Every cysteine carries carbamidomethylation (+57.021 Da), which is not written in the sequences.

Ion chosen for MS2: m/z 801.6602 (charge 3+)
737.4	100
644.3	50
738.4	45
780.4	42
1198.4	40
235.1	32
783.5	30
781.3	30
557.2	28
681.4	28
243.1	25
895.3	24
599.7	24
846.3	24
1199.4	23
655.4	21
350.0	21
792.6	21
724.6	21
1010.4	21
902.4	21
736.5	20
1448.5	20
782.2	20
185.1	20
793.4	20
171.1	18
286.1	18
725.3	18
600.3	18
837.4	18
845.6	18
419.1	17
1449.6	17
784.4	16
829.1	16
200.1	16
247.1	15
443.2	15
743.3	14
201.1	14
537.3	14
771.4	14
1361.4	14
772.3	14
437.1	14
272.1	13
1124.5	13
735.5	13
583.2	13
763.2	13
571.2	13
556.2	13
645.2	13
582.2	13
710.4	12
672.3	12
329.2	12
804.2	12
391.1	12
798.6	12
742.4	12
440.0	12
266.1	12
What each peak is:
y1+ 185.1
y2+ 272.1
y3+ 329.2
y5+ 443.2
y7+ 557.2
y8+ 644.3
y9+ 781.3
y9++ 391.1
y10+ 895.3
y11+ 1010.4
y12++ 571.2
y13+ 1198.4
y13++ 599.7
y14+ 1361.4
y14++ 681.4
y15+ 1448.5
y15++ 724.6
y17++ 846.3
y18++ 902.4
b2+ 235.1
b3+ 350.0
b4+ 437.1
b4-H2O+ 419.1
y8+ iso1 645.2
y9+ iso1 782.2
y13+ iso1 1199.4
y15+ iso1 1449.6
Peptide matches:
- SM[Oxidation]DSYLNQSYGMDNHSGGGGGSR[Label:13C(6)15N(4)] (almost certain, 99%)
PTMs: oxidation on M2 and a heavy SILAC label on R23
Error: +2.5 ppm
Cleavages seen: 18 of 22
Source protein: DBIRD complex subunit ZNF326 (ZNF326, Q5BKZ1)
Observed mass: 2401.959 Da
Order taken from the database: S1-M2, N7-Q8

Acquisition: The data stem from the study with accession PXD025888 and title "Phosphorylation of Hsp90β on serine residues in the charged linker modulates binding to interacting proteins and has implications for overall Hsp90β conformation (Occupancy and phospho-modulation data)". Source species: Homo sapiens. The peptides were measured on Orbitrap Fusion. Fragment masses are of low resolution, good to about 0.5 m/z.